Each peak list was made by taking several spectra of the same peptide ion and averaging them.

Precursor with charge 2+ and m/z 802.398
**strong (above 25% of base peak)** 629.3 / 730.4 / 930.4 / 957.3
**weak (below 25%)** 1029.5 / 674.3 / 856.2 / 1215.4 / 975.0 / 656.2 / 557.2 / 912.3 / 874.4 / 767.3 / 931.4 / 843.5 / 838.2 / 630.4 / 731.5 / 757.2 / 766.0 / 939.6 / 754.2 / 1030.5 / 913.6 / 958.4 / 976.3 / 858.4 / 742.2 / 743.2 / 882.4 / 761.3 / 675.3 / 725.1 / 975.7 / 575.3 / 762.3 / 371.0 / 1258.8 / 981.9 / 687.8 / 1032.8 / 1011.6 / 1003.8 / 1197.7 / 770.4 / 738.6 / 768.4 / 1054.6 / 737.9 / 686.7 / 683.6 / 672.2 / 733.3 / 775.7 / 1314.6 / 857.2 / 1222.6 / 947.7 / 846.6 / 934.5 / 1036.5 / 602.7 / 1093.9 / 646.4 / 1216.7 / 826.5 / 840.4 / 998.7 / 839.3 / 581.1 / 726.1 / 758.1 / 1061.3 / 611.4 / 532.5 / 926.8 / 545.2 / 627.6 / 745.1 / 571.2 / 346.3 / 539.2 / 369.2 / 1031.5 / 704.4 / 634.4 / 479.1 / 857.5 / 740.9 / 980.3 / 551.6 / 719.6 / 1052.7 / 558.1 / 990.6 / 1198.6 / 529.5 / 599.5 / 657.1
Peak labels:
y6: 629.3
y7: 730.4
y9: 930.4
b8-H2O: 957.3
y10: 1029.5
b5: 674.3
b5-H2O: 656.2
b4-H2O: 557.2
b7: 874.4
y9 13C: 931.4
y8: 843.5
y6 13C: 630.4
y7 13C: 731.5
y10 13C: 1030.5
b8-H2O 13C: 958.4
b6: 761.3
b5 13C: 675.3
b4: 575.3
y10-H2O: 1011.6
y11-H2O: 1197.7
a6: 733.3
y12: 1314.6
y8-NH3: 826.5
b4-H2O 13C: 558.1
b5-H2O 13C: 657.1
Best candidate: EC[Carbamidomethyl]VWVSLTPSVNGR
Conf.: very strong, 99%
Modifications: carbamidomethylation on C2 | Molecular formula: C69H110N20O22S | Theoretical neutral mass: 1602.7824 Da | Intensity explained: 59% | Backbone bonds with an ion: 6 of 13 | From protein: rRNA biogenesis protein rrp5 (rrp5, O74835) | Protein positions: 986-999 | Organism: Schizosaccharomyces pombe | Stretches of unproven order: E1-C2, V3-W4, P9-R14

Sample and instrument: The sample material stems from Schizosaccharomyces pombe. MS/MS fragmentation: CID. Expect fragment mass errors of up to 0.5 m/z.